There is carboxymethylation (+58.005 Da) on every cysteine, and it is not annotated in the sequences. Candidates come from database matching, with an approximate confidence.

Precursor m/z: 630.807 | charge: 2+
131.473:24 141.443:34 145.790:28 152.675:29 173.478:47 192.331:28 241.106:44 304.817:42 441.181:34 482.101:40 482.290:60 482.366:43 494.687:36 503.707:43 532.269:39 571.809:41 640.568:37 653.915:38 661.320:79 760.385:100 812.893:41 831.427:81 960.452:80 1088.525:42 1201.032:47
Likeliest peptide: ATQEAVEDLER
Conf.: near certain, 99%
Calculated monoisotopic mass: 1259.5994 Da | Bond coverage: 6 of 10 | Precursor neutral mass: 1259.599 Da
Annotation: y(4)+ 532.27, y(5)+ 661.32, y(6)+ 760.39, y(7)+ 831.43, y(8)+ 960.45, y(9)+ 1088.53

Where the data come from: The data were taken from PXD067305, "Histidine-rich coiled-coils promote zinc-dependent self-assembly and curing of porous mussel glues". Sample source (organism): Mytilus edulis. Cleaved with trypsin. Instrument used: Orbitrap Fusion.